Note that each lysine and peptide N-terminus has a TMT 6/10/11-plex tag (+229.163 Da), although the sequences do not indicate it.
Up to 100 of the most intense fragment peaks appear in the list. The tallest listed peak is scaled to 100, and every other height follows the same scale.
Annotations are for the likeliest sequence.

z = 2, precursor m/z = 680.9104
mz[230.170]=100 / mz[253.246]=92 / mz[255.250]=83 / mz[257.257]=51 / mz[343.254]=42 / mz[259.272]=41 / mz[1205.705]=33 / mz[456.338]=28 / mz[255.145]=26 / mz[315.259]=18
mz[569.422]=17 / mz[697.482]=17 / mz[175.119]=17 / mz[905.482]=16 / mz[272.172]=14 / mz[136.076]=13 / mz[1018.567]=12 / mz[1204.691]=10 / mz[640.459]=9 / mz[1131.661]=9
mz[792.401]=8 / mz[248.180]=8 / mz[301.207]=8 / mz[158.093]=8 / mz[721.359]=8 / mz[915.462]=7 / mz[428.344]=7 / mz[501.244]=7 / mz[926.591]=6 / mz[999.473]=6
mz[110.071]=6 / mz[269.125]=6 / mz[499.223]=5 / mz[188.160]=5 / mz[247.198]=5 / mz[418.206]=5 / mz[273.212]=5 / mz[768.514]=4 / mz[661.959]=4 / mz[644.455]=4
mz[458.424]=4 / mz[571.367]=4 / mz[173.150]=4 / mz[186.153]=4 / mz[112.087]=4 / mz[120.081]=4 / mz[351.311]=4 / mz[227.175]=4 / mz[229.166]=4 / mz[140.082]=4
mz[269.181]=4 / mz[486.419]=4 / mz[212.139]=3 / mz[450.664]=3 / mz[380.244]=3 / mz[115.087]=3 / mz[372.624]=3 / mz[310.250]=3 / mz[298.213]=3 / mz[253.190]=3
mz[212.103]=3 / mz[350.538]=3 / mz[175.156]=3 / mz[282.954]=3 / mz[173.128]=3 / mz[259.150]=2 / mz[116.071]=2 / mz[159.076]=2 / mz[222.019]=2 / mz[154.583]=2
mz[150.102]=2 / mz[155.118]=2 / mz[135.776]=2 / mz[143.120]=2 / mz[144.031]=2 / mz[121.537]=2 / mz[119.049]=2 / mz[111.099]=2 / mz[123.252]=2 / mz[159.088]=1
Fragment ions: y1 (175.119), y2 (272.172), y7 (721.359), y8 (792.401), y9 (905.482), y10 (1018.567), b1 (343.254), b2 (456.338), b3 (569.422), b4 (640.459), b5 (697.482), b6 (768.514), b8 (926.591), y1-NH3 (158.093), y2-NH3 (255.145), y3-NH3 (418.206), a1 (315.259), a2 (428.344), int(IIA) (298.213), imm R-NH3 (112.087), imm Y (136.076), whole tag (230.170)
Peptide: LIIAGASAYPR
How sure: 99%
Could also be: none
Precursor error: -1.1 ppm
Explained intensity: 43%
Bonds covered: 9 of 10
Protein: Serine hydroxymethyltransferase (KIW84_015154, A0A9D5H0J0)
Location: 243-253
Organism: Pisum sativum
Observed mass: 1359.806 Da
Residues whose order the peaks leave open: S7-A8

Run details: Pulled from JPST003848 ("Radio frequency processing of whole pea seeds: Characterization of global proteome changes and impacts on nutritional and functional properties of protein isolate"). Sample: Lathyrus oleraceus subsp. oleraceus. Experimental condition: material: seed protein isolate. Protease used: trypsin. Measured on Q Exactive.